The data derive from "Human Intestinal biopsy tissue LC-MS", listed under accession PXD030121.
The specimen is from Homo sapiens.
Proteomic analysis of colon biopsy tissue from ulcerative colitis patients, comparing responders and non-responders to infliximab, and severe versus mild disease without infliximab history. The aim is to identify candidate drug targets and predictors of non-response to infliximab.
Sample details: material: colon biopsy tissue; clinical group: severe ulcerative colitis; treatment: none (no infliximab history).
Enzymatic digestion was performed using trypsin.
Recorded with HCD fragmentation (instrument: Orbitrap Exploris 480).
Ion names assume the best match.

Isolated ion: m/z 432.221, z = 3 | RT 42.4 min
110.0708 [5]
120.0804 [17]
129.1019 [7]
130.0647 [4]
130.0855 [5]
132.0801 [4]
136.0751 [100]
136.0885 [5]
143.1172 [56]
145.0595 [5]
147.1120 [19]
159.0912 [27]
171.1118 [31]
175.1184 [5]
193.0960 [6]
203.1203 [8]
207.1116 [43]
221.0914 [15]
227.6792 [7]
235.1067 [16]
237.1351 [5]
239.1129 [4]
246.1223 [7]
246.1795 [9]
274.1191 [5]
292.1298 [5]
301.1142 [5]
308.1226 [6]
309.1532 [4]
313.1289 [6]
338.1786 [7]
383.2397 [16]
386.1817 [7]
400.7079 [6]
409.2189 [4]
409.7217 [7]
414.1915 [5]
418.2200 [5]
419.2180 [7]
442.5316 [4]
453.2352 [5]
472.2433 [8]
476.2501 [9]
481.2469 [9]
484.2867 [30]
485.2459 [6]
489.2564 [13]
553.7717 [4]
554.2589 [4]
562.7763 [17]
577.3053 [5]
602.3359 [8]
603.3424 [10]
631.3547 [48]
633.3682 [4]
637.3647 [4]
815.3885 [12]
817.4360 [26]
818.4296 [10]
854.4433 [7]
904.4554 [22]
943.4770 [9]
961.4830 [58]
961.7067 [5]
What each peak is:
y1 +K: 147.1120
y2 +V: 246.1795
y3 +H: 383.2397
y4 +T: 484.2867
y5 +F: 631.3547
y6 +W: 817.4360
y6++: 409.2189
y7 +S: 904.4554
y8 +G: 961.4830
y8++: 481.2469
y9++ +Y: 562.7763
b2 +VA: 171.1118
y1-H2O: 129.1019
y1-NH3: 130.0855
y6-NH3++: 400.7079
y8-H2O: 943.4770
y8-H2O++: 472.2433
y9-H2O++: 553.7717
y9-NH3++: 554.2589
a2: 143.1172
int(GS): 145.0595
int(YG-CO): 193.0960
int(AY-CO): 207.1116
int(YG): 221.0914
int(AY): 235.1067
int(HV): 237.1351
int(TH): 239.1129
int(SW-CO): 246.1223
int(SW): 274.1191
int(AYG): 292.1298
int(YGS): 308.1226
int(THV): 338.1786
int(FTH): 386.1817
int(FTHV): 485.2459
H immonium: 110.0708
F immonium: 120.0804
Y immonium: 136.0751
W immonium: 159.0912
Potential peptides: {"VAYGSWFTHVK": "99%"}
Theoretical neutral mass: 1293.6506 Da
Cleavages seen: 9 of 10
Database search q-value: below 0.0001
Organism: Homo sapiens
Looks chimeric with: IHPQTIIAGWR (3+), giving y1 175.1184, y3 418.2200, y4 489.2564, b5 577.3053, y5 602.3359